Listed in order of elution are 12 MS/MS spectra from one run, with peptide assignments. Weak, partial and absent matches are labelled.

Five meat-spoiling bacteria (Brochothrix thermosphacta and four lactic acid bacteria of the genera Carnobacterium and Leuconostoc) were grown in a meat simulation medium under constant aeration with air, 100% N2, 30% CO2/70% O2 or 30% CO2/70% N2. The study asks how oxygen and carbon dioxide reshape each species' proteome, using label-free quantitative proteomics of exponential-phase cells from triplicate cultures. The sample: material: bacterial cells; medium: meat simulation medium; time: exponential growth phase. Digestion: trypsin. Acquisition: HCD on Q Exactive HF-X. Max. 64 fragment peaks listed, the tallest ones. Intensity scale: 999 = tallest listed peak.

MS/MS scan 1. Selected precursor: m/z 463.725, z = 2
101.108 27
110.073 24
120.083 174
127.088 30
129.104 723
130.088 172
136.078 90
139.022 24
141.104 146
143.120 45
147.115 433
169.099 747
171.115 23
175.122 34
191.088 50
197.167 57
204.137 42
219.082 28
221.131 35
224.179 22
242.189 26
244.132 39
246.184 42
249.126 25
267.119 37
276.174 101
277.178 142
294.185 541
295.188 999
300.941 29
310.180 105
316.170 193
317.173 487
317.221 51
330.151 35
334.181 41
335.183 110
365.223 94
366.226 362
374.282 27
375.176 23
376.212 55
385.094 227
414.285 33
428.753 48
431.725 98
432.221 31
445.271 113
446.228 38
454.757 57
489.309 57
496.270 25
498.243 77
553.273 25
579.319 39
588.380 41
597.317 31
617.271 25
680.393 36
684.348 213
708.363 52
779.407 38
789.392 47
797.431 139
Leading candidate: M[Oxidation]AEFDAVK, probable
Molecular formula: C40H63N9O14S; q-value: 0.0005; Measured neutral mass: 925.435 Da; Stretches of unproven order: F4-D5
Interpreted peaks:
101.11	imm. K
120.08	imm. F
129.10	y1-18
130.09	y1-17
147.12	y1
191.09	a2
219.08	b2
246.18	y2
317.22	y3
431.73	p-64(2+)
579.32	y5
708.36	y6
779.41	y7

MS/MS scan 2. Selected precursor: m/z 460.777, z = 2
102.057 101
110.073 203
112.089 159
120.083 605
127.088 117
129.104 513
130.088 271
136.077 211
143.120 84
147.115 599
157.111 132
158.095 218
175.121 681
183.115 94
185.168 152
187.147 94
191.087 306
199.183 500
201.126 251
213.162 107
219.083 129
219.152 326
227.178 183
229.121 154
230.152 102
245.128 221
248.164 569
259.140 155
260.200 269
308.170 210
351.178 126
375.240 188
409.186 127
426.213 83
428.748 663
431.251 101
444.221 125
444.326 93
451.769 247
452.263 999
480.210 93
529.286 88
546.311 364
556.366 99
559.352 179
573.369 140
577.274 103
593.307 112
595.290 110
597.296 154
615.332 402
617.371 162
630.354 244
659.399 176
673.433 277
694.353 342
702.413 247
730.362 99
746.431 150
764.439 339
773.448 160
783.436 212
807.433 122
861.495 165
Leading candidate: RFLEISR, secure
Molecular formula: C41H69N13O11; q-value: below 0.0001; Measured neutral mass: 919.539 Da; Stretches of unproven order: L3-E4
Interpreted peaks:
102.06	imm. E
112.09	imm. R-17
120.08	imm. F
157.11	y1-18
158.10	y1-17
175.12	y1
245.13	y2-17
375.24	y3
451.77	p-18(2+)
452.26	p-17(2+)
529.29	b4-17
546.31	b4
617.37	y5
659.40	b5
746.43	b6
764.44	y6
Another precursor seems to contribute: M[Oxidation]AEEALLK/2 at m/z 460.75, with y1 147.12, b2 219.08, y2 260.20, y4 444.33, y5 573.37, y6 702.41, y7 773.45

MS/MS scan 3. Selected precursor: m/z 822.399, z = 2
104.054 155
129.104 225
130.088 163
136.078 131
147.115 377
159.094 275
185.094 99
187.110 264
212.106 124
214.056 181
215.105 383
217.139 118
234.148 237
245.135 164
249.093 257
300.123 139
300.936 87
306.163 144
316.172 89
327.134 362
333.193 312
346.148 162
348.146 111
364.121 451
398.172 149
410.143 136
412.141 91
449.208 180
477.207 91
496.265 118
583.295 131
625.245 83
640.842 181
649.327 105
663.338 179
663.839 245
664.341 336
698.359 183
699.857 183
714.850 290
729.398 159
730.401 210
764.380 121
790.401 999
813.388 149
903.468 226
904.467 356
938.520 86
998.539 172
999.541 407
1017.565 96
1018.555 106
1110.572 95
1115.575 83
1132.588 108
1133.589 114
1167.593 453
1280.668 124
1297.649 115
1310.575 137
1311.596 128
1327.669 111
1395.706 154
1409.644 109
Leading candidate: TM[Oxidation]DIGGDKNLSYWK, secure
Molecular formula: C72H110N18O24S; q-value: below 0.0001; Measured neutral mass: 1642.783 Da; Stretches of unproven order: T1-M2, G6-D7, K8-L10
Interpreted peaks:
104.05	imm. M
129.10	y1-18
130.09	y1-17
136.08	imm. Y
147.12	y1
159.09	imm. W
185.09	b2-64
249.09	b2
300.12	b3-64
316.17	y2-17
333.19	y2
364.12	b3
449.21	a4
477.21	b4
496.27	y3
583.30	y4
640.84	y11(2+)
698.36	y12(2+)
790.40	p-64(2+)
813.39	p-18(2+)
938.52	y7
1110.57	y9
1167.59	y10
1280.67	y11
1311.60	b12
1395.71	y12

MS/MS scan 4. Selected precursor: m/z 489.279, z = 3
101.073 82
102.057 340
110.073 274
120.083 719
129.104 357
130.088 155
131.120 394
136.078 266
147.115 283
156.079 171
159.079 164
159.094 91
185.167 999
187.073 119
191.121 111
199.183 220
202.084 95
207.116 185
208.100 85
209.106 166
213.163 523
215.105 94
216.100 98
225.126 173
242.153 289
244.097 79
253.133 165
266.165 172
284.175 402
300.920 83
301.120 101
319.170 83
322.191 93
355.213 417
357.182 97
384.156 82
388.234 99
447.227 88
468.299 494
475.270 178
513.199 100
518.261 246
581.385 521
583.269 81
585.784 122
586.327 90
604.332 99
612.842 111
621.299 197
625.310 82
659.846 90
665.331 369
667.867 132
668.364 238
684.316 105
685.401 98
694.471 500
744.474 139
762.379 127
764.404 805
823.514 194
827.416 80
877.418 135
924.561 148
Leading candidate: LQDANTELLLAHK, secure
Molecular formula: C64H108N18O21; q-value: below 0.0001; Measured neutral mass: 1464.815 Da; Stretches of unproven order: L1-Q2, A4-N5
Interpreted peaks:
101.07	imm. Q
102.06	imm. E
110.07	imm. H
129.10	y1-18
130.09	y1-17
147.12	y1
225.13	b2-17
242.15	b2
266.17	y2-18
284.18	y2
301.12	DAN internal
322.19	LAH internal
355.21	y3
357.18	b3
468.30	y4
581.39	y5
604.33	y11-17(2+)
612.84	y11(2+)
667.87	y12-18(2+)
668.36	y12-17(2+)
694.47	y6
823.51	y7
924.56	y8

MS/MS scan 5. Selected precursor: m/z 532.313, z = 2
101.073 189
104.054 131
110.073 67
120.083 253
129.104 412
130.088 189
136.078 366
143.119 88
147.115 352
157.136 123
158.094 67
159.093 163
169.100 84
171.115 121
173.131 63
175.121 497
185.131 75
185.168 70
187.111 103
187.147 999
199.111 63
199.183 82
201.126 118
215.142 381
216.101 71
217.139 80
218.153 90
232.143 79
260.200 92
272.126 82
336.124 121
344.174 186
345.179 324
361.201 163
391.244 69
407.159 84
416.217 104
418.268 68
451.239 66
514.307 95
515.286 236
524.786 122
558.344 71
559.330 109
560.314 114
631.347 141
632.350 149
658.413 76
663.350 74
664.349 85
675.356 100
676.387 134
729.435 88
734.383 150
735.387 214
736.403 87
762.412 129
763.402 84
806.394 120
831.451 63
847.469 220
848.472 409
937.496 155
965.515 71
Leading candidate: KGLM[Oxidation]GMVLAK, outside chance; else KGLMGM[Oxidation]VLAK, outside chance; else KYNIDLVAK, outside chance
Measured neutral mass: 1062.611 Da
Interpreted peaks under the best match:
104.05	imm. M
130.09	y1-17
147.12	y1
169.10	b2-17
201.13	y2-17
218.15	y2

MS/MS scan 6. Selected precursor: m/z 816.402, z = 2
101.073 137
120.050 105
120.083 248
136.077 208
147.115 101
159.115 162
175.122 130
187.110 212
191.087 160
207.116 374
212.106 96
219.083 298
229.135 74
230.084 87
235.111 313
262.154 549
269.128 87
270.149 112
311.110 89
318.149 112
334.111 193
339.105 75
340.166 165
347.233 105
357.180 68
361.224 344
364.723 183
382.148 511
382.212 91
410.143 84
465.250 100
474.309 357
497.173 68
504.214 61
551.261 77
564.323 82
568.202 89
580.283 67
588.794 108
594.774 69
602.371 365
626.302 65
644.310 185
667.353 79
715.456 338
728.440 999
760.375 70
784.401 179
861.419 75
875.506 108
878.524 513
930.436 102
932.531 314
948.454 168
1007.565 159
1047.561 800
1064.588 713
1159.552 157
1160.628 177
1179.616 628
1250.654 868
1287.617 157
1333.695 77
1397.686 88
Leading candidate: AYM[Oxidation]ADGEYLQLVSR, secure
Molecular formula: C71H110N18O24S; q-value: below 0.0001; Measured neutral mass: 1630.789 Da; Stretches of unproven order: A1-Y2
Interpreted peaks:
101.07	imm. Q
136.08	imm. Y
159.12	VS-28 internal
175.12	y1
187.11	VS internal
191.09	M[Oxidation]A-28 internal
207.12	a2
219.08	M[Oxidation]A internal
235.11	b2
262.15	y2
311.11	YM[Oxidation] internal
318.15	b3-64
334.11	M[Oxidation]AD internal
361.22	y3
382.15	b3
474.31	y4
497.17	YM[Oxidation]AD internal
504.21	b5-64
602.37	y5
715.46	y6
784.40	p-64(2+)
878.52	y7
1007.57	y8
1047.56	y9-17
1064.59	y9
1179.62	y10
1250.65	y11
1333.70	y12-64
1397.69	y12

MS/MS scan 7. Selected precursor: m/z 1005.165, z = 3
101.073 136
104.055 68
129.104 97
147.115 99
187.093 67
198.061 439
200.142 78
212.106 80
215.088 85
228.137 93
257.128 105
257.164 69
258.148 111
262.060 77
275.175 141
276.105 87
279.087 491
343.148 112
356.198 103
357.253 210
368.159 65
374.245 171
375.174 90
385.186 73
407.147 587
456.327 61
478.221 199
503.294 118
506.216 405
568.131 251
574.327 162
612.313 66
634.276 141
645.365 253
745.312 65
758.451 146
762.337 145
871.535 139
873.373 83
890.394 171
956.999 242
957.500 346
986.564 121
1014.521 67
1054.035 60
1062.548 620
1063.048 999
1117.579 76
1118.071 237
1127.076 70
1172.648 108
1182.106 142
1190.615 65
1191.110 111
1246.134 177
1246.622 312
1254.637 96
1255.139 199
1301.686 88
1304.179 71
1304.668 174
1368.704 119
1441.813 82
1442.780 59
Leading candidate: MM[Oxidation]QVQQQPNPEQEKEWDIIAAEVQK, favoured; else M[Oxidation]MQVQQQPNPEQEKEWDIIAAEVQK, outside chance
The fragments leave the site open.
Measured neutral mass: 3012.473 Da
Interpreted peaks under the best match:
101.07	imm. Q
104.06	imm. M
129.10	y1-18
147.12	y1
200.14	QV-28 internal
212.11	PN internal
215.09	b2-64
228.14	QV internal
257.13	QQ internal
257.16	y2-18
258.15	y2-17
275.18	y2
276.11	M[Oxidation]Q internal
279.09	b2
343.15	b3-64
356.20	QVQ internal
374.25	y3
375.17	M[Oxidation]QV internal
385.19	QQQ internal
407.15	b3
478.22	a4
503.29	y4
506.22	b4
574.33	y5
634.28	b5
645.37	y6
745.31	b6-17
758.45	y7
762.34	b6
871.54	y8
873.37	b7-17
890.39	b7
957.00	y16(2+)
957.50	y16(2+) 13C
986.56	y9
1054.04	y18-17(2+)
1062.55	y18(2+)
1063.05	y18(2+) 13C
1117.58	y19-18(2+)
1118.07	y19-17(2+)
1172.65	y10
1190.62	y20(2+)
1191.11	y20(2+) 13C
1246.13	y21-17(2+)
1254.64	y21(2+)
1255.14	y21(2+) 13C
1301.69	y11
1304.18	y22(2+)

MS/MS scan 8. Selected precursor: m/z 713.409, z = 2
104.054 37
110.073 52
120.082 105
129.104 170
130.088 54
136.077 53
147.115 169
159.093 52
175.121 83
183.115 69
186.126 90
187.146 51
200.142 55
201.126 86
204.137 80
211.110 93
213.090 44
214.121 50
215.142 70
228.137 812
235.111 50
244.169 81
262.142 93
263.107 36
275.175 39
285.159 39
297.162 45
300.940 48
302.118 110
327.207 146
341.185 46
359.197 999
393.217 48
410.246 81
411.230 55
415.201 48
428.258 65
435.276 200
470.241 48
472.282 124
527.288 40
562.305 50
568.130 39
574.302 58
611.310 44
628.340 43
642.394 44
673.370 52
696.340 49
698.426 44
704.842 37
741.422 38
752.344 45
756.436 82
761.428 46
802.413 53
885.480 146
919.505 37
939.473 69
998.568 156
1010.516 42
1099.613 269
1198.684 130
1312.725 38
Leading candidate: INVTLENGLIPDK, secure
Molecular formula: C63H108N16O21; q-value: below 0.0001; Measured neutral mass: 1424.803 Da; Stretches of unproven order: G8-L9
Interpreted peaks:
129.10	y1-18
130.09	y1-17
147.12	y1
183.12	VT-18 internal
186.13	NV-28 internal
187.15	TL-28 internal
200.14	a2
201.13	VT internal
211.11	b2-17
213.09	PD internal
214.12	NV internal
215.14	TL internal
228.14	b2
262.14	y2
285.16	NGL internal
327.21	b3
341.19	y3-18
359.20	y3
410.25	b4-18
411.23	b4-17
428.26	b4
472.28	y4
642.39	y6
756.44	y7
885.48	y8
998.57	y9
1099.61	y10
1198.68	y11
1312.73	y12

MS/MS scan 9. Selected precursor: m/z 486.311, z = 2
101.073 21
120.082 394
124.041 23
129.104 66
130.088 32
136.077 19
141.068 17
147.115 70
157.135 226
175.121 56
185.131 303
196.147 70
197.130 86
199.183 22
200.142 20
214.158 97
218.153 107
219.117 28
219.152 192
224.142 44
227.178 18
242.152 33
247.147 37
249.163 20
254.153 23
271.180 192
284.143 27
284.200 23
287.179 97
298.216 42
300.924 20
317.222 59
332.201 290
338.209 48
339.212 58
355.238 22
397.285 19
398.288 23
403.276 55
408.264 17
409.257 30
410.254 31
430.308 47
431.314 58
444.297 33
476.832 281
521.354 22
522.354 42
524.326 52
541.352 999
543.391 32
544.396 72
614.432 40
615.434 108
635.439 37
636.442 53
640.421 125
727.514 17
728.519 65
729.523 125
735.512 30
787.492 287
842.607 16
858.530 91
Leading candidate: LAFVPGVLR, secure
Molecular formula: C47H78N12O10; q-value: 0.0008; Measured neutral mass: 970.607 Da; Stretches of unproven order: G6-L8
Interpreted peaks:
120.08	imm. F
157.14	a2
175.12	y1
185.13	b2
197.13	VP internal
219.12	AF internal
219.15	FV-28 internal
247.15	FV internal
254.15	VPG internal
271.18	y5(2+)
332.20	b3
444.30	y4
524.33	y5-17
541.35	y5
640.42	y6
787.49	y7
858.53	y8
Another precursor seems to contribute: QLLAIIVAK/2 at m/z 484.84, with y1 147.12, y2 218.15, b2 242.15, y3 317.22, b3 355.24, y4 430.31, y5 543.39, y6 614.43, y7 727.51

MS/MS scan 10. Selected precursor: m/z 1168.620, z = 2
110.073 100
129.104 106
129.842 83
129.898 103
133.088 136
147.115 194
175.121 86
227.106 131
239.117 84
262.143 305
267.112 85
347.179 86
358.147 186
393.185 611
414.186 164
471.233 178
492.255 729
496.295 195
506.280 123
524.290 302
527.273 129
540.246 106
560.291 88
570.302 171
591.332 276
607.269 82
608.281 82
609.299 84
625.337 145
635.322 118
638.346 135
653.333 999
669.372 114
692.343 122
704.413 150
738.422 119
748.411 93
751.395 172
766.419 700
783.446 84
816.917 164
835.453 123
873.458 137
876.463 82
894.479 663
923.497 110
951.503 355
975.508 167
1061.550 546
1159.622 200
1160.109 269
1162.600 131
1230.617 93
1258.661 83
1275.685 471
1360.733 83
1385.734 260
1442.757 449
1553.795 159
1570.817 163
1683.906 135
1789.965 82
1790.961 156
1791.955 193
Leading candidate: IATTHEIQGPNLPEMLVVMDK, secure
Molecular formula: C102H170N26O32S2; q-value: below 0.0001; Measured neutral mass: 2335.225 Da; Stretches of unproven order: I1-T4, P10-N11, P13-E14
Interpreted peaks:
110.07	imm. H
129.10	y1-18
147.12	y1
227.11	PE internal
239.12	TH internal
262.14	y2
267.11	HE internal
358.15	PEM internal
393.19	y3
471.23	LPEM internal
492.26	y4
496.30	a5
506.28	b5-18
524.29	b5
570.30	PEMLV internal
625.34	a6
635.32	b6-18
638.35	b12(2+)
653.33	b6
669.37	PEMLVV internal
704.41	y6
738.42	a7
748.41	b7-18
751.40	b14(2+)
766.42	b7
816.92	b15(2+)
835.45	y7
873.46	b16(2+)
876.46	b8-18
894.48	b8
951.50	b9
975.51	y17(2+)
1061.55	y9
1159.62	p-18(2+)
1160.11	p-17(2+)
1162.60	b11
1258.66	b12-17
1275.69	b12
1385.73	y12
1442.76	y13
1553.80	y14-17
1570.82	y14
1683.91	y15

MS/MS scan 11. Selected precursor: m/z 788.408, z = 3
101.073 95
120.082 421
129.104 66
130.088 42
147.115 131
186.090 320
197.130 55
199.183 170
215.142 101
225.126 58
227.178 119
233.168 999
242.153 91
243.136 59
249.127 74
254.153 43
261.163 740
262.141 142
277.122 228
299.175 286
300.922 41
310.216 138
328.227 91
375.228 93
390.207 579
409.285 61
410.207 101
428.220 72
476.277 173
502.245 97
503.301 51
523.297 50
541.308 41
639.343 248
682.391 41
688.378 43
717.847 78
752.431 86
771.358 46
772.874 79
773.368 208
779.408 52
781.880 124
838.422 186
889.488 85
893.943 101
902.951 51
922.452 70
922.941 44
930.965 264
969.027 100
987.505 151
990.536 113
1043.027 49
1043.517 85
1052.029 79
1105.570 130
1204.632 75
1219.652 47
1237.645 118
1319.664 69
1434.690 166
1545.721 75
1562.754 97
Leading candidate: IFELGQIQDDVDTHIYTLDK, secure
Molecular formula: C106H163N25O36; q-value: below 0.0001; Measured neutral mass: 2362.202 Da; Stretches of unproven order: I1-F2, G5-Q6
Interpreted peaks:
101.07	imm. Q
120.08	imm. F
129.10	y1-18
130.09	y1-17
147.12	y1
186.09	GQ internal
197.13	TL-18 internal
215.14	TL internal
225.13	EL-18 internal
233.17	a2
242.15	QI internal
243.14	EL internal
249.13	FE-28 internal
261.16	b2
262.14	y2
277.12	FE internal
299.18	LGQ internal
375.23	y3
390.21	b3
428.22	ELGQ internal
476.28	y4
639.34	y5
688.38	b6
717.85	y12(2+)
752.43	y6
772.87	y13-18(2+)
773.37	y13-17(2+)
781.88	y13(2+)
838.42	y14(2+)
889.49	y7
893.94	y15-17(2+)
922.45	y16-17(2+)
930.97	y16(2+)
987.51	y17(2+)
990.54	y8
1043.03	b18-17(2+)
1043.52	y18-17(2+)
1052.03	y18(2+)
1105.57	y9
1204.63	y10
1319.66	y11
1434.69	y12
1545.72	y13-17
1562.75	y13

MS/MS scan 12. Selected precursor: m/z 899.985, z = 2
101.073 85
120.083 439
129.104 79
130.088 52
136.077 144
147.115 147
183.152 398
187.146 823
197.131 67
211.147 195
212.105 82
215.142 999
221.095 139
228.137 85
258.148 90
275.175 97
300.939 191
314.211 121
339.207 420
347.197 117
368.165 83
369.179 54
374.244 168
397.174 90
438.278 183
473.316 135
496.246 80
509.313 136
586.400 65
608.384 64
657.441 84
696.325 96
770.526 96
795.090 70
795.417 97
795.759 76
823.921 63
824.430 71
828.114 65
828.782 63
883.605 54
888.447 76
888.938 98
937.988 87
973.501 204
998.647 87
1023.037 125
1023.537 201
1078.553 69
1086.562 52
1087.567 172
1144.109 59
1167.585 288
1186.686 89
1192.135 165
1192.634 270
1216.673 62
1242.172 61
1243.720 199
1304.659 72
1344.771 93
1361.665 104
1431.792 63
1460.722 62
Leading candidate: YGFSTGGMDIIALVVQK, secure
Molecular formula: C82H131N19O24S; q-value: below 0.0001; Measured neutral mass: 1797.955 Da; Stretches of unproven order: Y1-G2, G7-M8
Interpreted peaks:
101.07	imm. Q
120.08	imm. F
129.10	y1-18
130.09	y1-17
136.08	imm. Y
147.12	y1
221.10	b2
258.15	y2-17
275.18	y2
368.17	b3
374.24	y3
473.32	y4
586.40	y5
657.44	y6
770.53	y7
883.61	y8
998.65	y9
1186.69	y11
1243.72	y12
1344.77	y13
1431.79	y14
Another precursor seems to contribute: TIVPIQVAVESVVGHPQFVSFDAEK/3 at m/z 899.49, with b2 215.14, b3 314.21, y3 347.20, y6 696.33, y10 1167.59, y12 1361.67